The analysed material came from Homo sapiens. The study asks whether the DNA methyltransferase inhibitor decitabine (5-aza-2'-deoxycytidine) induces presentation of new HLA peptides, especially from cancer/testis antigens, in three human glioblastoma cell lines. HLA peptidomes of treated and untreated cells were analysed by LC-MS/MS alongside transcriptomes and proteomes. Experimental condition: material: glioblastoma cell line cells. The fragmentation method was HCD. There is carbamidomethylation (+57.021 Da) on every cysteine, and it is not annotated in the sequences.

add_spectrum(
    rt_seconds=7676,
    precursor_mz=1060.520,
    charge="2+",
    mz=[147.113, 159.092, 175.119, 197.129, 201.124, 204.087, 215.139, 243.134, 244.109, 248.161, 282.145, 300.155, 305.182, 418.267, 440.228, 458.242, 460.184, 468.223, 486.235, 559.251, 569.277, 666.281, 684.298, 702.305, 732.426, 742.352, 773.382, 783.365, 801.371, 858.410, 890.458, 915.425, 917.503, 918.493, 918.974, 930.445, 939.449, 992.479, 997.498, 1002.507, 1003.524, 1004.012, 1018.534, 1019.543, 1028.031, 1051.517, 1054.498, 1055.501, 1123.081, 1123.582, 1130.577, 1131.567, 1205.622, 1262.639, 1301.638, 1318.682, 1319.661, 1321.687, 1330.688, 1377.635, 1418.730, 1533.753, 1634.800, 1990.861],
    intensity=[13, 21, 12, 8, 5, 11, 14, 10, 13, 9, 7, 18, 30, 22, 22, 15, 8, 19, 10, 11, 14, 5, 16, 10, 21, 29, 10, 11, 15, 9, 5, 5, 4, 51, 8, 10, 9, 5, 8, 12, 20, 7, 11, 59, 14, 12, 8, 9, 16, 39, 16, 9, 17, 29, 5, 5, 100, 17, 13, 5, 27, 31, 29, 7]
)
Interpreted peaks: 147.113 (y1 +K), 248.161 (y2 +T), 305.182 (y3 +G), 418.267 (y4 +L), 732.426 (y8), 918.493 (y10 +GQ(deam)), 1019.543 (y11 +T), 1205.622 (y12 +W), 1262.639 (y13 +G), 1319.661 (y14 +G), 1418.730 (y15 +V), 1533.753 (y16 +D), 1634.800 (y17 +T), 939.449 (y19^2+ +GW), 243.134 (b2 +EI), 300.155 (b3 +G), 486.235 (b4 +W), 702.305 (b6 +TD), 801.371 (b7 +V), 858.410 (b8 +G), 915.425 (b9 +G), 1002.507 (y11-NH3), 1301.638 (y14-H2O), 930.445 (y19-H2O^2+), 282.145 (b3-H2O), 468.223 (b4-H2O), 569.277 (b5-H2O), 684.298 (b6-H2O), 783.365 (b7-H2O), 215.139 (a2), 458.242 (a4), 773.382 (a7), 1051.517 (precursor-H2O^2+), 201.124 (internal SI), 244.109 (internal GW), 460.184 (internal GWTD), 159.092 (immonium W)
Proposed peptide: EIGWTDVGGWTGQ(deam)GGSILGTK, firm
Mods: deamidation on Q13 | Theoretical neutral mass: 2119.0222 Da | Bonds covered: 15 of 20 | Protein match: ATP-dependent 6-phosphofructokinase, platelet type (PFKP, Q01813) | Position in protein: 460-480 | Organism: Homo sapiens | Neutral mass: 2119.025 Da